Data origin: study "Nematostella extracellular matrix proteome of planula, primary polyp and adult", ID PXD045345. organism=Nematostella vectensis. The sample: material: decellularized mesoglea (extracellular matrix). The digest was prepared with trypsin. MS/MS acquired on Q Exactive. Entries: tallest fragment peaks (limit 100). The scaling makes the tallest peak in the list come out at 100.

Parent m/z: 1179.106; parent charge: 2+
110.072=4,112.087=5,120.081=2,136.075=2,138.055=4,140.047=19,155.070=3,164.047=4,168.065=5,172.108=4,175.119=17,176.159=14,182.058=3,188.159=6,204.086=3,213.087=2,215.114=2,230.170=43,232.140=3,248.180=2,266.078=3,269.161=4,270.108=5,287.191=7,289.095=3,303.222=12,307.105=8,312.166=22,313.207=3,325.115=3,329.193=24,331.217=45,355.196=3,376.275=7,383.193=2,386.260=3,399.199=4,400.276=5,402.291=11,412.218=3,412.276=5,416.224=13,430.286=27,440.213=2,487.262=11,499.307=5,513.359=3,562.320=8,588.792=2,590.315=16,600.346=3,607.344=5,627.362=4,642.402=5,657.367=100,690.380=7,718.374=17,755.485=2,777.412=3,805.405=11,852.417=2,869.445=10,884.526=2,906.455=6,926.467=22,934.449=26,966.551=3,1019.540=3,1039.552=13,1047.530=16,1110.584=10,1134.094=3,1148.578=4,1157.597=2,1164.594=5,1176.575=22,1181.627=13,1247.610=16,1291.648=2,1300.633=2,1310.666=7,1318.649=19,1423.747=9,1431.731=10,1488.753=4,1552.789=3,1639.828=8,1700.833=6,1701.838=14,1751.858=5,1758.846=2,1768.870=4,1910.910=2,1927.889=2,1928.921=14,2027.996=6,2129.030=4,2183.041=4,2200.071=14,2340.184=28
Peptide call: [TMT6plex]-TVC[Carbamidomethyl]QSQ[Deamidated]LEAALGPDGIASPGR (prob. 99%)
Modified residues: a TMT 6/10/11-plex tag on the N-terminus, carbamidomethylation on C3 and deamidation on Q6
Elemental formula: C96[13C]4H166N27[15N]O35S
Monoisotopic mass: 2356.1896 Da
Matched intensity: 71%
Cleavages seen: 19 of 20
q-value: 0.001
From protein: Thyroglobulin type-1 domain-containing protein (NEMVEDRAFT_v1g113598, A7SCV6)
Taxon: Nematostella vectensis
Residues whose order the peaks leave open: P13-D14
Annotated peaks: 175.12 (y1), 232.14 (y2), 329.19 (y3), 416.22 (y4), 487.26 (y5), 600.35 (y6), 657.37 (y7), 869.45 (y9), 926.47 (y10), 1039.55 (y11), 1110.58 (y12), 1181.63 (y13), 1310.67 (y14), 1423.75 (y15), 1552.79 (y16), 1639.83 (y17), 331.22 (b1), 430.29 (b2), 590.32 (b3), 718.37 (b4), 805.41 (b5), 934.45 (b6), 1047.53 (b7), 1176.58 (b8), 1247.61 (b9), 1318.65 (b10), 1431.73 (b11), 1488.75 (b12), 1700.83 (b14), 215.11 (y2-17), 312.17 (y3-17), 399.20 (y4-17), 852.42 (y9-17), 1164.59 (y13-17), 412.28 (b2-18), 1300.63 (b10-18), 303.22 (a1), 402.29 (a2), 562.32 (a3), 690.38 (a4), 777.41 (a5), 906.46 (a6), 1019.54 (a7), 1148.58 (a8), 213.09 (internal-PD), 270.11 (internal-GPD), 289.10 (internal-C[Carbamidomethyl]Q), 383.19 (internal-LGPD), 112.09 (R-17 immonium), 230.17 (whole tag)